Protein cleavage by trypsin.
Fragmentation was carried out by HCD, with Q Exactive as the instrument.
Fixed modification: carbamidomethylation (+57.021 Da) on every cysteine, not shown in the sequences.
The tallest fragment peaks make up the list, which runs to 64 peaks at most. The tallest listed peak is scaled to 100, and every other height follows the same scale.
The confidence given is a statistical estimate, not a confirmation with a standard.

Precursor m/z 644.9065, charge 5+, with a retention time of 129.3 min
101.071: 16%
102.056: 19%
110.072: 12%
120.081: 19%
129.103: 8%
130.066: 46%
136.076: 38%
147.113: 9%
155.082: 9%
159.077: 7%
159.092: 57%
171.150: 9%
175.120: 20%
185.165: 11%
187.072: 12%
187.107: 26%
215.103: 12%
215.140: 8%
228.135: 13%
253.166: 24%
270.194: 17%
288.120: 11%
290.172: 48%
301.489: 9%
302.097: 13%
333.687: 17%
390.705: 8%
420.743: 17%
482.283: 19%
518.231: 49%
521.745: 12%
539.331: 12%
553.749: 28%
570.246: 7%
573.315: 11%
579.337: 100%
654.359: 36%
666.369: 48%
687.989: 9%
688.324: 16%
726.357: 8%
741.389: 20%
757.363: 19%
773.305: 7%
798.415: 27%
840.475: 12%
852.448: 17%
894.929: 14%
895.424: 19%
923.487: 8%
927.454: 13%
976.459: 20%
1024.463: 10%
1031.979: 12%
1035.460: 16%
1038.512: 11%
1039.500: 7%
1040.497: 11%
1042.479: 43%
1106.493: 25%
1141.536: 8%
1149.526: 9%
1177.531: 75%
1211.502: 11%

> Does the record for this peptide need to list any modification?
Negative.

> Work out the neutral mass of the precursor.
Computed: 3219.496 Da. Method: (m/z − 1.00728) × 5.

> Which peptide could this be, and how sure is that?
#1 LRPTADSGEDVQYSSYHYLDAWSPGLHR | confident

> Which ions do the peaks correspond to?
- y1, 175.120
- y4, 482.283
- y5, 579.337
- y5++, 290.172
- y6, 666.369
- y6++, 333.687
- y7, 852.448
- y8, 923.487
- y9, 1038.512
- y12++, 726.357
- y15++, 894.929
- y16++, 976.459
- y17++, 1040.497
- b2, 270.194
- b5, 539.331
- b6, 654.359
- b7, 741.389
- b8, 798.415
- b9, 927.454
- b10, 1042.479
- b10++, 521.745
- b18++, 1035.460
- b20++, 1149.526
- y17-NH3++, 1031.979
- b2-NH3, 253.166
- b8-H2O++, 390.705
- b10-H2O, 1024.463
- int. PG, 155.082
- int. AD-CO, 159.077
- int. AD, 187.072
- int. DV-CO, 187.107
- int. DV, 215.103
- int. VQ, 228.135
- int. TAD, 288.120
- int. GED, 302.097
- immonium Q, 101.071
- immonium E, 102.056
- immonium H, 110.072
- immonium Y, 136.076
- immonium W, 159.092
- y15++ isotope, 895.424

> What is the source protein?
Mannosyl-oligosaccharide glucosidase (MOGS, A0A8V0XKB2, Gallus gallus), residues 237 to 264.

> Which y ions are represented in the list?
y1, y4, y5, y6, y7, y8, y9, y12, y15, y16 and y17.

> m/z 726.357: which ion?
m/z 726.357 is due to y12++, that is, the last 12 residues (HYLDAWSPGLHR), charge 2+.